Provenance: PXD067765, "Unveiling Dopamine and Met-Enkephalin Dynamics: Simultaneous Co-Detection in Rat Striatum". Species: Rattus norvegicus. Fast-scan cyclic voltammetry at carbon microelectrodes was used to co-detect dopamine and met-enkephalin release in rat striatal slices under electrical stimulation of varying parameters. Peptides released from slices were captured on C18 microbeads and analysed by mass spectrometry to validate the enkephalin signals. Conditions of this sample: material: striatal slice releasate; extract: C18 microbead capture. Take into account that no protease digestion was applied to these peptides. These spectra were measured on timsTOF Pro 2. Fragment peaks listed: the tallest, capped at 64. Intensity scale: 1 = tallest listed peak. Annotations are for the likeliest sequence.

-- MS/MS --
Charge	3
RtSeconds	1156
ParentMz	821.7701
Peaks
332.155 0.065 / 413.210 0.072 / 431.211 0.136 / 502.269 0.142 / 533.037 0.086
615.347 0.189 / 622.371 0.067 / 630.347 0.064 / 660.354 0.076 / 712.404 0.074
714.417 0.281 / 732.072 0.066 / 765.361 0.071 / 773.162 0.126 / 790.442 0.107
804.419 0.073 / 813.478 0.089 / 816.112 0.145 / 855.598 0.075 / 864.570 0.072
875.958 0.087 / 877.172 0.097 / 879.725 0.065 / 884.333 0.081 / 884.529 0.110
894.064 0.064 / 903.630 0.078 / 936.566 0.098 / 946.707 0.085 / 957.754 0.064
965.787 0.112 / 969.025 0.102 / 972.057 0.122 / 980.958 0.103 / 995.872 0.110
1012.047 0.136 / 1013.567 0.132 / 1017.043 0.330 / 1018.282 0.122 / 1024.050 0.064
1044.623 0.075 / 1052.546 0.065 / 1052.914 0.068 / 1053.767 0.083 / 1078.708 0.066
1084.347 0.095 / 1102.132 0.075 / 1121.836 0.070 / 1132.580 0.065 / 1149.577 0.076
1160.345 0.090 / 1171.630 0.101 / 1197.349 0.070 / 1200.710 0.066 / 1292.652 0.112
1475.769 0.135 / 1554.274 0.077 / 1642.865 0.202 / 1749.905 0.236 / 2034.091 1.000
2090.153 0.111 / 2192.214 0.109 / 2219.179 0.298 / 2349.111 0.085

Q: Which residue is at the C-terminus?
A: It is arginine (R).

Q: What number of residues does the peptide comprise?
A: The peptide is 23 residues long.

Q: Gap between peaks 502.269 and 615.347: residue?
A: Delta = 113.078; match: leucine or isoleucine (L/I) (residue mass 113.084).

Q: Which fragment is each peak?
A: 502.269 = y4; 615.347 = y5 +L; 714.417 = y6 +V; 813.478 = y7 +V; 884.529 = y8 +A; 1013.567 = y9 +E; 1171.630 = y11 +GT; 1017.043 = y19²⁺; 2219.179 = y21 +SV; 332.155 = b3 +PFS; 431.211 = b4 +V; 1292.652 = b12; 1749.905 = b17; 2090.153 = b20 +VLQ; 413.210 = b4-H2O; 816.112 = precursor-NH3³⁺

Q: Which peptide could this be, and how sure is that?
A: PFSVPGPKPWQAGTEAVVLQAQR, probability 99%